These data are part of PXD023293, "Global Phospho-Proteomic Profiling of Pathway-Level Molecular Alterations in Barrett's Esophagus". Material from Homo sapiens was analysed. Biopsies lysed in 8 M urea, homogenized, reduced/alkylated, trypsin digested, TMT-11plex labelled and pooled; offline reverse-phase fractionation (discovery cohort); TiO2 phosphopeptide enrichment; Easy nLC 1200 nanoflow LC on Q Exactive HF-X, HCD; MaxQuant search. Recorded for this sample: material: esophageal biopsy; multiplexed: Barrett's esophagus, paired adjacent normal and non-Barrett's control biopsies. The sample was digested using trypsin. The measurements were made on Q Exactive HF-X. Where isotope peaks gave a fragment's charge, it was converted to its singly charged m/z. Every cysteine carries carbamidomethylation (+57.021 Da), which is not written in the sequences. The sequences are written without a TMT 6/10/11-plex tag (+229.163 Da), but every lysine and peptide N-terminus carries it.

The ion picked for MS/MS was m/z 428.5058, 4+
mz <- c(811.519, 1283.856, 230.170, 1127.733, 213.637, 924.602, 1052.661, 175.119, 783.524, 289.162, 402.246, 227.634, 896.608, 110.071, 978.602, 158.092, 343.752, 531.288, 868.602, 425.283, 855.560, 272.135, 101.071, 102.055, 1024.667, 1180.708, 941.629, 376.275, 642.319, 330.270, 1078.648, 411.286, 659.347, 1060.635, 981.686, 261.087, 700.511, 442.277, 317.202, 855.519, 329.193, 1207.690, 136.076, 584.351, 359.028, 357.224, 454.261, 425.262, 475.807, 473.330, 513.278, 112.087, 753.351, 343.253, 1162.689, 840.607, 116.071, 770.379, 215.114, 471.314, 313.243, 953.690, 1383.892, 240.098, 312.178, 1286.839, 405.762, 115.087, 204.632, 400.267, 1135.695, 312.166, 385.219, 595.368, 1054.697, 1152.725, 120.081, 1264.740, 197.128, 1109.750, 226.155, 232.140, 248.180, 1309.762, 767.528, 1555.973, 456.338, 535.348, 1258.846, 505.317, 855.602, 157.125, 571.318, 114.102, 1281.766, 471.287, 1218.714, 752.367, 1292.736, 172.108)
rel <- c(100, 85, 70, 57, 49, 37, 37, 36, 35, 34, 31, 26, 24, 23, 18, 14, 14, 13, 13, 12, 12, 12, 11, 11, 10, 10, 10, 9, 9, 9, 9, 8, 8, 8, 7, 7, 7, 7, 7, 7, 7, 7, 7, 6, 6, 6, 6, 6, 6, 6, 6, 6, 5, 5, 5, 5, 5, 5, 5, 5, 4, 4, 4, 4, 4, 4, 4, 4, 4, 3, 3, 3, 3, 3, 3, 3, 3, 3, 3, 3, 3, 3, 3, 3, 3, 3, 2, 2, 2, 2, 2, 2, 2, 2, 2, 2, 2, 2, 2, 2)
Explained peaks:
y1 +R: 175.119
y2 +G: 232.140
y3 +G: 289.162
y4 +L: 402.246
y5 +E: 531.288
y6 +Q: 659.347
b1 +S: 317.202
b2 +H: 454.261
b2++: 227.634
b3 +K: 811.519
b4 +L: 924.602
b5 +Q: 1052.661
b7 +QE: 1309.762
y1-NH3: 158.092
y2-NH3: 215.114
y3-NH3: 272.135
y4-NH3: 385.219
y5-H2O: 513.278
y6-NH3: 642.319
y7-NH3: 770.379
b7-NH3: 1292.736
a3: 783.524
a4: 896.608
a5: 1024.667
a7: 1281.766
Q immonium: 101.071
E immonium: 102.055
H immonium: 110.071
R-NH3 immonium: 112.087
whole tag: 230.170
Putative peptide: SHKLQQELGGR
Confidence in the match: near certain
Modified residues: only the fixed ones; Molecular formula: C68[13C]8H129N21[15N]2O21; Backbone bonds with an ion: 10 of 10; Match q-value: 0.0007; Taxon: Homo sapiens; Observed mass: 1709.994 Da